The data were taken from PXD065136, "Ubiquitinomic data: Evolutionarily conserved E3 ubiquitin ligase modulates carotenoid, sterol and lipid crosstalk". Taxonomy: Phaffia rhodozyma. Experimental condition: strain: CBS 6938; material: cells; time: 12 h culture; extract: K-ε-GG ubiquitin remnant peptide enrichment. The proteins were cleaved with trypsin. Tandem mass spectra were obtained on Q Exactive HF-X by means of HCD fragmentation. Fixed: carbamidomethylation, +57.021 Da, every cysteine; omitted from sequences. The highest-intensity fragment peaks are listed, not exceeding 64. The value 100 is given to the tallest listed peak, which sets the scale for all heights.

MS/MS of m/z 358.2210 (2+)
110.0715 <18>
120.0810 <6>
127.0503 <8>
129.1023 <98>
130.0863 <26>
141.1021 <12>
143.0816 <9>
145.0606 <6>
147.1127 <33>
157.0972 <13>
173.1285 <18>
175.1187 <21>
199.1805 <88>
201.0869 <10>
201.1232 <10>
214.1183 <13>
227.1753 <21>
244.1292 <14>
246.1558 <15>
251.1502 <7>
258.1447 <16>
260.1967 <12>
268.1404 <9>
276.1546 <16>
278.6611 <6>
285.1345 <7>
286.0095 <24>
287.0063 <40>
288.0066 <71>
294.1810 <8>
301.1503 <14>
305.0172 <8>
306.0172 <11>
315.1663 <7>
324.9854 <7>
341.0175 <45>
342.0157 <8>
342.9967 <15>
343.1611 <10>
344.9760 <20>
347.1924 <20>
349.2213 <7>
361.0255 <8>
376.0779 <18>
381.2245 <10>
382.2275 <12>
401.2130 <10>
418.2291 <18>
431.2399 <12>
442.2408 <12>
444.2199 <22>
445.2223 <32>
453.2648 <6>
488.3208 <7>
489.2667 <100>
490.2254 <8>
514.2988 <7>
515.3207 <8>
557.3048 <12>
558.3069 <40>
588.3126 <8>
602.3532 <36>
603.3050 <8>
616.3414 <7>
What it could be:
* LLAAAEK - 0.99
Modifications: none
Elemental formula: C32H58N8O10
Calculated monoisotopic mass: 714.4276 Da
Precursor error: -0.2 ppm
Explained intensity: 40%
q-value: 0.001
Protein match: 60S ribosomal protein L8 (A0A0F7SPL4)
Location: 111-117
Species: Phaffia rhodozyma
Precursor neutral mass: 714.427 Da
Order not shown by the fragments: none
Marked peaks: [(129.10, "y1-H2O"), (130.09, "y1-NH3"), (147.11, "y1"), (199.18, "a2"), (214.12, "int(AAA)"), (227.18, "b2"), (258.14, "y2-H2O"), (276.15, "y2"), (343.16, "int(AAAE)"), (347.19, "y3"), (418.23, "y4"), (489.27, "y5"), (602.35, "y6")]